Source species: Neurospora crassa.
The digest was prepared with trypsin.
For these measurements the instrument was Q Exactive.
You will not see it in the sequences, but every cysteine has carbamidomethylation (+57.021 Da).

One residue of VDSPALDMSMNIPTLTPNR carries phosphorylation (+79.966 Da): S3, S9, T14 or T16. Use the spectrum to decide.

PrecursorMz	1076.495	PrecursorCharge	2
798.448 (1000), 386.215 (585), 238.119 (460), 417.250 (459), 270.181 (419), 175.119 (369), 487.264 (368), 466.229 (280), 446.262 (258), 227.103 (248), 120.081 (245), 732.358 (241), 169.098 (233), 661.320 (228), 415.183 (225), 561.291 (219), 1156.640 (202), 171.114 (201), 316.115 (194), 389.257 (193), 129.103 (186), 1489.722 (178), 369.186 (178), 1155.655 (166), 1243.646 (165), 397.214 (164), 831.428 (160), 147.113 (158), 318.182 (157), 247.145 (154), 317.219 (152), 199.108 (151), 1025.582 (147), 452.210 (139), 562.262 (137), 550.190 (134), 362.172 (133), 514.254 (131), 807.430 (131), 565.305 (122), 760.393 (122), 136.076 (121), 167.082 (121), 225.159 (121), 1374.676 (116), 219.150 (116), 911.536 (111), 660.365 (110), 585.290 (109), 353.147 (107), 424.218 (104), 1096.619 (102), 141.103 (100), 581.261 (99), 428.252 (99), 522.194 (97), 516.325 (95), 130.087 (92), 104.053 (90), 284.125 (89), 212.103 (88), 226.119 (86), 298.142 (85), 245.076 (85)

The fragment evidence, b_5 at 550.190, y_11 at 1243.646 and y_13 at 1489.722, agrees with S3 but not with S9. ion(s): y_7 at 798.448, y_11 at 1243.646 and y_13 at 1489.722 | fits: S3 | does not fit: T14. The assignment to S3 agrees with y_4 at 487.264, y_7 at 798.448 and y_13 at 1489.722, while the assignment to T16 does not. Site assignment: S3 (VDS(+79.97)PALDMSMNIPTLTPNR).

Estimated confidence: near certain
Fragment matches:
104.053	M immonium
175.119	y_1
284.125	b_3-H3PO4
369.186	y_3-NH3
386.215	y_3
452.210	b_5-H3PO4
487.264	y_4
522.194	a_5
550.190	b_5
565.305	b_6-H3PO4
798.448	y_7
911.536	y_8
1025.582	y_9
1243.646	y_11
1374.676	y_12
1489.722	y_13